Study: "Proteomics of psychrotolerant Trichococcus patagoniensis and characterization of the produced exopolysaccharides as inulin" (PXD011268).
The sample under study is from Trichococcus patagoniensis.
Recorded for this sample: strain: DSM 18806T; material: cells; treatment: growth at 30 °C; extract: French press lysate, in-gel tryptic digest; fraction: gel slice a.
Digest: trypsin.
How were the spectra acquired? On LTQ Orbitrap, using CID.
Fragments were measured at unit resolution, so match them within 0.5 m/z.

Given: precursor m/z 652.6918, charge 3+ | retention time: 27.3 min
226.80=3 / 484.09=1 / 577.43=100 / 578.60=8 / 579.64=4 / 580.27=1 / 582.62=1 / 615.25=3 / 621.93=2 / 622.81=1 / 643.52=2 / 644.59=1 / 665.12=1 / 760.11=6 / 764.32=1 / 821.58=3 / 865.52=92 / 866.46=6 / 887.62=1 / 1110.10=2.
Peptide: IIPNPEGNRTTPSVVSFK (confidence 60%)
Measured neutral mass: 1955.054 Da
Interpreted peaks: 760.11: y14++ | 865.52: y16++ | 577.43: y16+++ | 615.25: y17+++